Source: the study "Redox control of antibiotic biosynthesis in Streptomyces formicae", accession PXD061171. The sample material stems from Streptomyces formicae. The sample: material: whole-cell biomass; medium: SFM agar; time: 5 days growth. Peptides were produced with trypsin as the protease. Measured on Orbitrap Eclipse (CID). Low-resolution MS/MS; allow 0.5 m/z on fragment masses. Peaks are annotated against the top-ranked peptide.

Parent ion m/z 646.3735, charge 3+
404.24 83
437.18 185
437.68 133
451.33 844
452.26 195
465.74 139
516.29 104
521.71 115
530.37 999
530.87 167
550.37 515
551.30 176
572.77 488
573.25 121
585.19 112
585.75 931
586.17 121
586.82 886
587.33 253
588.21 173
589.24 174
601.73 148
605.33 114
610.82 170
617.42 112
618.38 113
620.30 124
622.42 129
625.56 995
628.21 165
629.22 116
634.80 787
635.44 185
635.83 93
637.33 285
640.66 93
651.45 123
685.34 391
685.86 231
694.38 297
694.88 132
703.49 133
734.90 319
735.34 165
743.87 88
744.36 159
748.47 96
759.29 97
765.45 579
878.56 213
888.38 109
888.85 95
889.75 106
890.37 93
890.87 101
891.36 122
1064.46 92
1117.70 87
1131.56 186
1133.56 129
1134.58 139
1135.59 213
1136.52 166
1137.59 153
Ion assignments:
451.33  y1
465.74  b6^2
530.37  b7^2
550.37  y2
622.42  b3
634.80  b9-H2O^2
640.66  precursor-H2O^3
651.45  y3
694.38  b10^2 or y10^2
744.36  b11^2
748.47  y4-NH3
765.45  y4
878.56  y5
Suggested sequence: [TMTpro]-FVAHNGEINTVK[TMTpro]
Estimated confidence: high
Close rivals: none
Chemical formula: C75[13C]14H143N19[15N]4O24; Calculated monoisotopic mass: 1936.1027 Da; Matched intensity: 32%; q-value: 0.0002